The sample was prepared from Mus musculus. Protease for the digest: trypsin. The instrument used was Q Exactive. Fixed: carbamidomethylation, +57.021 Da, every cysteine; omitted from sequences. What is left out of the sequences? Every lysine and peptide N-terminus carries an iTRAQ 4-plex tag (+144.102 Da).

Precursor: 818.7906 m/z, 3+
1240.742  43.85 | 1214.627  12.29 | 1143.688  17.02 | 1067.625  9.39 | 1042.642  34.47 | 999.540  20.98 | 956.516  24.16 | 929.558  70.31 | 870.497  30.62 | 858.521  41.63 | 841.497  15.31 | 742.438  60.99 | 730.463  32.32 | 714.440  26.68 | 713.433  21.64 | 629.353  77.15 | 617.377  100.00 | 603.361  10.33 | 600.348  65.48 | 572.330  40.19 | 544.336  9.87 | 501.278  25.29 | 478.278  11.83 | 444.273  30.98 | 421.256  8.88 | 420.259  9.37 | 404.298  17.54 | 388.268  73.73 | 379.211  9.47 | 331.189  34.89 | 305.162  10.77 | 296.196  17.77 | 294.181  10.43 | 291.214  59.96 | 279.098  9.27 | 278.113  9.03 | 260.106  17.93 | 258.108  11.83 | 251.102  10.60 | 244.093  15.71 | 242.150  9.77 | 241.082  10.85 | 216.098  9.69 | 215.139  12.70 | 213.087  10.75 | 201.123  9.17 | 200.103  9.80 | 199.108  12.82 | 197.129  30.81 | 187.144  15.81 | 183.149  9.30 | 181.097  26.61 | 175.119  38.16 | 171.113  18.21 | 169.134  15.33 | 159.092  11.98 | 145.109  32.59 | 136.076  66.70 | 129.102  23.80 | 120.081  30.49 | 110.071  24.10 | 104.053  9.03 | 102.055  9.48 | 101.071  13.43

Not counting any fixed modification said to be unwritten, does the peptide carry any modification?
Modifications to report: none.

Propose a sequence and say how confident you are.
  WIQGLQETNPTLAQIPVVFR [almost certain]

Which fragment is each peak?
101.071 = Imm-Q, 102.055 = Imm-E, 120.081 = Imm-F, 145.109 = tag ion, 159.092 = Imm-W, 169.134 = internal-PV-28, 171.113 = internal-GL, 175.119 = y(1), 181.097 = internal-PT-18, 187.144 = internal-TL-28, 197.129 = internal-PV, 199.108 = internal-PT, 200.103 = internal-AQ, 215.139 = internal-TL, 216.098 = internal-TN, 242.150 = internal-IQ, 258.108 = internal-QE, 296.196 = internal-PVV, 305.162 = y(2)-17, 331.189 = b(1), 421.256 = y(3), 444.273 = b(2), 544.336 = a(3), 572.330 = b(3), 600.348 = y(5)-17, 617.377 = y(5), 629.353 = b(4), 713.433 = y(6)-17, 714.440 = a(5), 730.463 = y(6), 742.438 = b(5), 841.497 = y(7)-17, 858.521 = y(7), 870.497 = b(6), 929.558 = y(8), 999.540 = b(7), 1042.642 = y(9), 1143.688 = y(10), 1214.627 = b(9), 1240.742 = y(11)

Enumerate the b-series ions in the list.
b1, b2, b3, b4, b5, b6, b7 and b9.